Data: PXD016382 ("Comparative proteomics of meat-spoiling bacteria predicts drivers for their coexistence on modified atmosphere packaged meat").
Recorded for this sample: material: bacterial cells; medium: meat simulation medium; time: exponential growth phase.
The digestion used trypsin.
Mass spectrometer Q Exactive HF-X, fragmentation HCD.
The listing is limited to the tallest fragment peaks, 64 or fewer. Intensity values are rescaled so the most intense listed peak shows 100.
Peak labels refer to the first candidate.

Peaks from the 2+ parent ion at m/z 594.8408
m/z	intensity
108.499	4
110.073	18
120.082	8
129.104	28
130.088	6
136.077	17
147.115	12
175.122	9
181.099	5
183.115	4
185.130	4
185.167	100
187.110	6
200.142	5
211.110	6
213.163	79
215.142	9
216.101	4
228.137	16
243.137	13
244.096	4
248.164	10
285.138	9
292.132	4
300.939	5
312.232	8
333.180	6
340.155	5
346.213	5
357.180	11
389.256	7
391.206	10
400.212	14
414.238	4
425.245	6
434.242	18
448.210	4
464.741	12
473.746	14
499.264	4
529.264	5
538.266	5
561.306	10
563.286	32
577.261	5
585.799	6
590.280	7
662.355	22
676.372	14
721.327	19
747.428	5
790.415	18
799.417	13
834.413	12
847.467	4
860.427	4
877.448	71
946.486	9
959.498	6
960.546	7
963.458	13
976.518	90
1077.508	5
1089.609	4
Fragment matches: 175.122 y1, 434.242 y4, 563.286 y5, 676.372 y6, 790.415 y7, 877.448 y8, 976.518 y9, 1089.609 y10, 213.163 b2, 312.232 b3, 860.427 y8-17, 959.498 y9-17, 185.167 a2, 187.110 internal VS, 215.142 internal IE-28, 243.137 internal IE, 414.238 internal IVSN
Proposed peptides:
1. VIVSNIEGTTR 0.99
Mods: none; Chemical formula: C50H89N15O18; Calculated mass: 1187.6510 Da; Bond coverage: 8 of 10; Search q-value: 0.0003; From protein: GTPase Der (der, A0AB35G1F9); Species: Leuconostoc gelidum
Likely interfering peptide: LNELMDEAQK (2+, m/z 595.80): 147.115 y1, 228.137 b2, 346.213 y3, 357.180 b3, 721.327 y6, 834.413 y7, 963.458 y8, 1077.508 y9